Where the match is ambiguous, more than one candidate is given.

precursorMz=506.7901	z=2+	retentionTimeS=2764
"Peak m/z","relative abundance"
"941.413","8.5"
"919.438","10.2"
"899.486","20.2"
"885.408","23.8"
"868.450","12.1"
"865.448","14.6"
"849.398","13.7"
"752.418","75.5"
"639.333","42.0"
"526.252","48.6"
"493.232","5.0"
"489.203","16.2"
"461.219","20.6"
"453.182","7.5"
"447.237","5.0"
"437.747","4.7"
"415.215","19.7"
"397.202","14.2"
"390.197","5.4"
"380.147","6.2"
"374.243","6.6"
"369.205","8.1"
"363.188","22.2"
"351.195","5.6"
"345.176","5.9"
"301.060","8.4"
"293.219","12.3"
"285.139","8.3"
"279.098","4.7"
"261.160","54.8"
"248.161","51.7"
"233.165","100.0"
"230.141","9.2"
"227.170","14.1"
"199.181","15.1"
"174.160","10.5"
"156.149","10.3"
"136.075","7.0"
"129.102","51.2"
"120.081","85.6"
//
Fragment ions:
120.081,imm. F
129.102,y1-H2O+
136.075,imm. Y
233.165,a2+
248.161,y2+
261.160,b2+
279.098,internal YD
345.176,y3-H2O+
363.188,y3+
374.243,b3+
380.147,internal YDT
493.232,internal IYDT
526.252,y4+
639.333,y5+
752.418,y6+
899.486,y7+
Match: LFLIYDTK
Match confidence: confident
Other contenders: n/a
Modified residues: none; Monoisotopic mass: 1011.5641 Da; Precursor error: +1.5 ppm; Intensity explained: 68%; Backbone bonds with an ion: 6 of 7; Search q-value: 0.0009; Neutral mass: 1011.566 Da

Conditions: The protease here was trypsin.